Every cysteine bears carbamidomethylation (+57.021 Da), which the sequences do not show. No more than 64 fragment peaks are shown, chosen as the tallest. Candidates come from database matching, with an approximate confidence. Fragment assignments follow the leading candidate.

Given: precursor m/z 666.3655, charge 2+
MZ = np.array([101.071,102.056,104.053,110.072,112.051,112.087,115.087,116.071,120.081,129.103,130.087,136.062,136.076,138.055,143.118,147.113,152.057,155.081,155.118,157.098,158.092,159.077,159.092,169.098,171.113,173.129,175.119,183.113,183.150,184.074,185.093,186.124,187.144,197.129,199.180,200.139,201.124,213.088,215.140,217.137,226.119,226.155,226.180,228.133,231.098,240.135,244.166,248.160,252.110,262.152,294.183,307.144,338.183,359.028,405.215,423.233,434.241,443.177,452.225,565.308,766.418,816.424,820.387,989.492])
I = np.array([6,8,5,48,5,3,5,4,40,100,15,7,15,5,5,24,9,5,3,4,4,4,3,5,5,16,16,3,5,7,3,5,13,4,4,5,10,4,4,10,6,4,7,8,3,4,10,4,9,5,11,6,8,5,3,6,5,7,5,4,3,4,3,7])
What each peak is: 147.113 y1; 248.160 y2; 434.241 y3; 989.492 y8; 215.140 b2; 129.103 y1-H2O; 130.087 y1-NH3; 197.129 b2-H2O; 187.144 a2; 102.056 imm. E; 159.092 imm. W
Peptide: TLKPDTEIWTK
Est. probability: 90%
Mods: none | Formula: C61H98N14O19 | Theoretical neutral mass: 1330.7133 Da | Intensity explained: 32% | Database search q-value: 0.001

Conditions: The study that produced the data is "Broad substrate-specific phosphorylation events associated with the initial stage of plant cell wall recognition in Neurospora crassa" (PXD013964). The sample derives from Neurospora crassa. Mycelia lysed, reduced, alkylated, trypsin digested, C18 desalted; 200 µg peptides enriched for phosphopeptides by Fe3+-NTA IMAC; label-free LC-MS/MS on Q Exactive (HF) for global and phospho-proteome. Conditions of this sample: strain: FGSC 2489; genotype: wild type; medium: Vogel's salts, pre-grown on 2% sucrose; treatment: cellobiose; dose: 0.5%; time: 2 minute; extract: IMAC phosphopeptide enrichment. Protease for the digest: trypsin.